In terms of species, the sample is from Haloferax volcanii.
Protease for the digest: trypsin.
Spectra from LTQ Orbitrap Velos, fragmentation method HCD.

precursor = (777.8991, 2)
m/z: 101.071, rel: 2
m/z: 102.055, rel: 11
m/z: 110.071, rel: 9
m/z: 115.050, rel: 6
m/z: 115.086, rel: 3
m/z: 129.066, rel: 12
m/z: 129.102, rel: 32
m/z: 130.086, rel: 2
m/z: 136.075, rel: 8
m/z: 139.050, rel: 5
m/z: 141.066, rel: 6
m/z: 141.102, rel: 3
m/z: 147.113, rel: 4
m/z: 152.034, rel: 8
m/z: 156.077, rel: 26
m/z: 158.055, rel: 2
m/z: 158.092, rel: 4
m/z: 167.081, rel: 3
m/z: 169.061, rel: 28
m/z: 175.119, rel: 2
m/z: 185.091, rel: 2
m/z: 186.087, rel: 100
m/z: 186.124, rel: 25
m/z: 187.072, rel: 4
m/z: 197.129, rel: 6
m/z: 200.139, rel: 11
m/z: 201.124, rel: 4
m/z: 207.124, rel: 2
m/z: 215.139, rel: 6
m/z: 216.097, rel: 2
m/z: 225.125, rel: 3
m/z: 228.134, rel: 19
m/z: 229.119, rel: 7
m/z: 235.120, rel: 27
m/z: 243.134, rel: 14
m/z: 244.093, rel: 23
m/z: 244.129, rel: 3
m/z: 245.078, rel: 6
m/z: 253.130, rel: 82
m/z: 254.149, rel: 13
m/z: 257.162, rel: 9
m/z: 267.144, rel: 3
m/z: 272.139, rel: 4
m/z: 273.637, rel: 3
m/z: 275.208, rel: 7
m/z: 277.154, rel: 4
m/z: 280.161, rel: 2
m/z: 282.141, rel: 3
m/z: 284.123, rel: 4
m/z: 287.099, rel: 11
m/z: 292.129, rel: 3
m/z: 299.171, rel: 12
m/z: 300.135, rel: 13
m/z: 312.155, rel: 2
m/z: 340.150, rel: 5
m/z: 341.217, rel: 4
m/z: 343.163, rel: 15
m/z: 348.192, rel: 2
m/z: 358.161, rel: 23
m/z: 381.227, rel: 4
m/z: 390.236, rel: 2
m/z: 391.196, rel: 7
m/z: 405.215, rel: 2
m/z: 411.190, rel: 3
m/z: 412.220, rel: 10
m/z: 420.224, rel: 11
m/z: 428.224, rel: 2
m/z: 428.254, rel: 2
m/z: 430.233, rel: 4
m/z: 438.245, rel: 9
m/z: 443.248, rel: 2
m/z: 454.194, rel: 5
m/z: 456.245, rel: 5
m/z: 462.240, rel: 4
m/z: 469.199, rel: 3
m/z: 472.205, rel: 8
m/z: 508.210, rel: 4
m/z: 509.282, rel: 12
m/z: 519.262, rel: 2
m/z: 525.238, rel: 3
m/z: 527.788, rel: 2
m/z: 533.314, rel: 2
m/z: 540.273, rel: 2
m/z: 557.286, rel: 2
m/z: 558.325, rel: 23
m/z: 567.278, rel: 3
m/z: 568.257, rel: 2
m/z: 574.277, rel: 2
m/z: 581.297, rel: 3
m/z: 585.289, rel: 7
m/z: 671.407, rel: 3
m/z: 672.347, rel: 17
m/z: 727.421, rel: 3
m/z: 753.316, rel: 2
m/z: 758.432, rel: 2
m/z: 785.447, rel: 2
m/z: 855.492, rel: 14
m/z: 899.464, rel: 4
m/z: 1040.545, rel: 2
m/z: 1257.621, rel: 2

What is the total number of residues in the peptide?
14 residues.

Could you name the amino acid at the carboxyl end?
Histidine (H).

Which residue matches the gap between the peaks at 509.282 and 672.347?
Observed 163.065, residue mass 163.063, matched to tyrosine (Y).

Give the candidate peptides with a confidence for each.
GQLEDLNIYAGKPH
Conf.: firm

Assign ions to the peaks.
mz,ion
156.077,y(1)
253.130,y(2)
381.227,y(3)
438.245,y(4)
509.282,y(5)
672.347,y(6)
186.087,b(2)
299.171,b(3)
235.120,y(2)-H2O
169.061,b(2)-NH3
411.190,b(4)-NH3
158.092,a(2)
257.162,internal AGK
292.129,internal YAG
340.150,internal LED-H2O
341.217,internal LNI
343.163,internal DLN
348.192,internal IYA
358.161,internal LED
391.196,internal NIY
405.215,internal IYAG
420.224,internal YAGK
456.245,internal DLNI
472.205,internal EDLN
101.071,Q immonium
102.055,E immonium
110.071,H immonium
136.075,Y immonium

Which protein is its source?
Heme-binding protein (G3A49_12355, A0A6C0UUM6), residues 322 to 335; the same sequence is also encoded elsewhere (other genes: 1).

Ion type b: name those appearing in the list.
b2 and b3.

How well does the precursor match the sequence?
The calculated value is m/z 777.8992, and the resulting error is -0.1 ppm.

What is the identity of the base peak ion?
The signal at m/z 186.087 corresponds to b(2), namely the first 2 residues (GQ), charge 1+.